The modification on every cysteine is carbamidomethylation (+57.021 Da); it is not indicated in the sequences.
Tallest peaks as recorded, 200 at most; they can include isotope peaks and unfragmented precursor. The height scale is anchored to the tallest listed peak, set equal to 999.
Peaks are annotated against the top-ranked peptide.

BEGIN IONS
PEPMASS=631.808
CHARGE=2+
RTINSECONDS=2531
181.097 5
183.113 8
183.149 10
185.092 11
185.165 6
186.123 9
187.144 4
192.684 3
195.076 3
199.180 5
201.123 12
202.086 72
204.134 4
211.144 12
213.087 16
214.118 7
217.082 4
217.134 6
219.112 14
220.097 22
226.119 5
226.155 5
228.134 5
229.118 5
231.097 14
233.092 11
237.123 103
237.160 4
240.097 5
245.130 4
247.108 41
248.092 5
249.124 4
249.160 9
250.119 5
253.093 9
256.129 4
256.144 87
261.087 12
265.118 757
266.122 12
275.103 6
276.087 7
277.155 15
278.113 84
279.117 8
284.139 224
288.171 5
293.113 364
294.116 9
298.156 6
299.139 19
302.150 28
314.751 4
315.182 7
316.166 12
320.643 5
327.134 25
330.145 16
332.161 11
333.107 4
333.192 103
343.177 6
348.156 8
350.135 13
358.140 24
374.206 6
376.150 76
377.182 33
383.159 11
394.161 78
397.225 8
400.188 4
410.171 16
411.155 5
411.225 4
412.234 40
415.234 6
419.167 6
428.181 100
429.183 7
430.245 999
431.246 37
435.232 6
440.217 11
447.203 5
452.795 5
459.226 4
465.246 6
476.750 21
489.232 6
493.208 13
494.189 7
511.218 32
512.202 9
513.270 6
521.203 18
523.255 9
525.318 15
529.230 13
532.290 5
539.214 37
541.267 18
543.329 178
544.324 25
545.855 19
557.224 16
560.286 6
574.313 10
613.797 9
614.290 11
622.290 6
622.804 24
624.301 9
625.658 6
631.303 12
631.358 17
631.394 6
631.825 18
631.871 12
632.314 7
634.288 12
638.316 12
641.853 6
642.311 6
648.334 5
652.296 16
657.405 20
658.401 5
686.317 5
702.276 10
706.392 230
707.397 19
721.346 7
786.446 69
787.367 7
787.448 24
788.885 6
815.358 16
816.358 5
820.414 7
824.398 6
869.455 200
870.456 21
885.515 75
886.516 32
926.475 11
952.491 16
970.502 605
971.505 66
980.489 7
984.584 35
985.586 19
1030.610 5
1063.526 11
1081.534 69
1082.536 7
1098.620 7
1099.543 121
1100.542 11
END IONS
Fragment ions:
333.192,y2
430.245,y3
543.329,y4
706.392,y5
869.455,y6
435.232,y6²⁺
970.502,y7
1099.543,y8
293.113,b2
394.161,b3
557.224,b4
315.182,y2-H2O
316.166,y2-NH3
412.234,y3-H2O
525.318,y4-H2O
952.491,y7-H2O
476.750,y7-H2O²⁺
1081.534,y8-H2O
541.267,y8-H2O²⁺
275.103,b2-H2O
376.150,b3-H2O
539.214,b4-H2O
702.276,b5-H2O
815.358,b6-H2O
265.118,a2
529.230,a4
622.804,parent-H2O²⁺
183.149,internal LP-CO
211.144,internal LP
213.087,internal ET-H2O
231.097,internal ET
249.160,internal YL-CO
256.144,internal PW-CO
277.155,internal YL
284.139,internal PW
299.139,internal YY-CO
327.134,internal YY
374.206,internal YLP
397.225,internal LPW
410.171,internal TYY-H2O
428.181,internal TYY
440.217,internal YYL
560.286,internal YLPW
266.122,a2+i
294.116,b2+i
429.183,internal TYY+i
431.246,y3+i
707.397,y5+i
816.358,b6-H2O+i
870.456,y6+i
971.505,y7+i
1082.536,y8-H2O+i
1100.542,y8+i
First choice: YETYYLPWK (very high)
Modified residues: none | Monoisotopic mass: 1261.6019 Da | Matched intensity: 77% | Bond coverage: 7 of 8 | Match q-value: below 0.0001 | Protein's organism: Chaetomium thermophilum | Neutral mass: 1261.601 Da

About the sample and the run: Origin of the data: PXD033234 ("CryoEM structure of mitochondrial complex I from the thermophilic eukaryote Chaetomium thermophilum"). Source organism: Thermochaetoides thermophila. The sample: material: purified mitochondrial complex I. Cleavage enzyme: trypsin. MS/MS on Orbitrap Fusion Lumos, fragmentation by HCD.